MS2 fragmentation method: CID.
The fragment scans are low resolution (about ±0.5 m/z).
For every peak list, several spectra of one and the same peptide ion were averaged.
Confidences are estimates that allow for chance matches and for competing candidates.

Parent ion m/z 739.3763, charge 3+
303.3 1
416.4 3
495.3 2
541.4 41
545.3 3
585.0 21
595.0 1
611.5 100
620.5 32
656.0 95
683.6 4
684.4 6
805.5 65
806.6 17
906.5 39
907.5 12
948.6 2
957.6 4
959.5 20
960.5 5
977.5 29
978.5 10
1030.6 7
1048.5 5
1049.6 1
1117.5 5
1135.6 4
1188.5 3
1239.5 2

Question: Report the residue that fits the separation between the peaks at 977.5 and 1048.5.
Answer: gap=71.0; residue=alanine (A); residue mass=71.0

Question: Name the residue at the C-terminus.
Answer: Residue: arginine (R).

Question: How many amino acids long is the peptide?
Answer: Length: 18 residues.

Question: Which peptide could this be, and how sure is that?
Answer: (tmt)-QHSGEIEASAATPYELQR
Match probability: 0.98

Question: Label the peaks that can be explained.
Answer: y3 416.4, b2 495.3, b8(2+) 541.4, y4 545.3, b9(2+) 585.0, b10-H2O(2+) 611.5, b10(2+) 620.5, b11(2+) 656.0, y6 805.5, y6 isotope 806.6, y7 906.5, y7 isotope 907.5, b16(2+) 957.6, y8-H2O 959.5, y8 977.5, y8 isotope 978.5, y9-H2O 1030.6, y9 1048.5, y9 isotope 1049.6, y10-H2O 1117.5, y10 1135.6, y11-H2O 1188.5, b10 1239.5

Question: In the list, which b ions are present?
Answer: b2, b8, b9, b10, b11 and b16.

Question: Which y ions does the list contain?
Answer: y3, y4, y6, y7, y8, y9 and y10.